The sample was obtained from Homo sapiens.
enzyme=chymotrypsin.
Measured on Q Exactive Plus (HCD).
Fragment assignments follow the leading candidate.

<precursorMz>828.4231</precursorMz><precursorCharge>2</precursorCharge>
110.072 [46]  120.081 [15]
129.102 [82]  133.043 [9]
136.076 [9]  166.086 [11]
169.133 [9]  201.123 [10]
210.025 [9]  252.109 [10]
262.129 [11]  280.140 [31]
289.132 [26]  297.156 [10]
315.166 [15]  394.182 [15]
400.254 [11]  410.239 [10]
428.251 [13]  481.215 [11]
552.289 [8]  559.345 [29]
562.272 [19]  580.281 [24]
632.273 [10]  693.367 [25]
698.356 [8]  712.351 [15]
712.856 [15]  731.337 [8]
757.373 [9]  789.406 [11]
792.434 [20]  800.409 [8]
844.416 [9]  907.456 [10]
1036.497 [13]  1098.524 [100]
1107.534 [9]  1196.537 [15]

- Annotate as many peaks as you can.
  Imm-H = 110.072, Imm-C(cam) = 133.043, b3-H2O+ = 262.129, b3+ = 280.140, b4+ = 394.182, b5+ = 481.215, a6+ = 552.289, b6-H2O+ = 562.272, b6+ = 580.281, b7+ = 693.367, b13++ = 712.351, b13++ iso1 = 712.856, b8+ = 792.434, b9+ = 907.456, b10+ = 1036.497, b11+ = 1196.537

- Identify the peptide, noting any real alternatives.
  1) AAHNSVIVDEC(+57.02)KVTL: 0.99

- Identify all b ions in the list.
  b3, b4, b5, b6, b7, b8, b9, b10, b11 and b13.

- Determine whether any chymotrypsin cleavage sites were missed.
  None present.

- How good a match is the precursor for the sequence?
  Error -1.9 ppm vs. calculated m/z 828.4247.